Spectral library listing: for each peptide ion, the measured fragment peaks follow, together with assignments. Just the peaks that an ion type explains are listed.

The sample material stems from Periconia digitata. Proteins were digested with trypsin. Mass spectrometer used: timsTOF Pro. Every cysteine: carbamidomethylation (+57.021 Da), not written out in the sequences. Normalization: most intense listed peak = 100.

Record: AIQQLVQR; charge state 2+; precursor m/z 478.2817
242.148 / 2 "internal IQ" | 286.148 / 1 "y2-NH3" | 303.175 / 6 "y2" | 313.183 / 3 "b3"
386.216 / 3 "y6²⁺" | 402.239 / 16 "y3" | 424.216 / 4 "b4-NH3" | 441.238 / 2 "b4"
498.305 / 2 "y4-NH3" | 515.324 / 25 "y4" | 626.353 / 6 "y5-NH3" | 643.380 / 65 "y5"
754.413 / 19 "y6-NH3" | 763.440 / 2 "b7-H2O" | 771.440 / 100 "y6" | 884.527 / 6 "y7"
Estimated probability: 99%

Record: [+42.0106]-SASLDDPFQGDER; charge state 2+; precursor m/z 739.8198
387.186 / 4 "internal ASLD" | 424.691 / 13 "y7²⁺" | 476.205 / 26 "y4" | 539.724 / 5 "y9²⁺"
587.241 / 5 "y5-NH3" | 596.264 / 6 "y10²⁺" | 604.267 / 6 "y5" | 613.237 / 6 "b6-H2O"
630.782 / 5 "y11-H2O²⁺" | 631.253 / 15 "b6" | 639.786 / 8 "y11²⁺" | 710.303 / 5 "b7-H2O"
751.322 / 7 "y6" | 830.376 / 6 "y7-H2O" | 848.388 / 100 "y7" | 963.408 / 48 "y8"
1060.429 / 6 "y9-H2O" | 1078.437 / 48 "y9"
Estimated probability: 99%

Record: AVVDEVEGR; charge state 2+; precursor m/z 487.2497
344.145 / 3 "y6-NH3²⁺" | 460.245 / 7 "y4" | 589.286 / 29 "y5" | 704.316 / 89 "y6"
785.372 / 3 "y7-H2O" | 786.365 / 2 "y7-NH3" | 803.384 / 100 "y7"
Estimated probability: 99%

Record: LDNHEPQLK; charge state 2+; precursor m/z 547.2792
260.193 / 4 "y2" | 376.208 / 3 "y6²⁺" | 381.150 / 3 "internal NHE" | 452.221 / 8 "a4"
478.199 / 1 "internal NHEP" | 480.213 / 4 "b4" | 485.305 / 22 "y4" | 492.216 / 2 "internal HEPQ"
538.270 / 6 "precursor-H2O²⁺" | 538.761 / 1 "precursor-NH3²⁺" | 591.262 / 1 "b5-H2O" | 592.230 / 4 "b5-NH3"
596.337 / 7 "y5-H2O" | 609.255 / 22 "b5" | 614.341 / 10 "y5" | 706.318 / 2 "b6"
751.399 / 6 "y6" | 806.369 / 5 "a7" | 834.363 / 11 "b7" | 865.453 / 21 "y7"
947.453 / 7 "b8" | 963.459 / 4 "y8-NH3" | 980.477 / 16 "y8" | 1093.550 / 100 "precursor"
Estimated probability: 99%

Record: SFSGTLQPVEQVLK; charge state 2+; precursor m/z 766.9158
322.137 / 2 "b3" | 400.216 / 1 "internal GTLQ" | 462.199 / 7 "b5-H2O" | 480.205 / 6 "b5"
553.297 / 3 "internal PVEQV" | 575.278 / 14 "b6-H2O" | 593.288 / 12 "b6" | 616.358 / 7 "y5"
666.381 / 2 "internal PVEQVL" | 693.349 / 3 "a7" | 703.337 / 16 "b7-H2O" | 721.348 / 22 "b7"
812.485 / 100 "y7" | 917.470 / 3 "b9" | 922.530 / 2 "y8-H2O" | 923.519 / 14 "y8-NH3"
940.544 / 32 "y8" | 1036.611 / 1 "y9-NH3" | 1046.513 / 2 "b10" | 1053.630 / 20 "y9"
1154.669 / 8 "y10" | 1211.690 / 8 "y11" | 1273.640 / 1 "b12" | 1280.701 / 6 "y12-H2O"
1298.723 / 22 "y12" | 1532.824 / 58 "precursor"
Estimated probability: 99%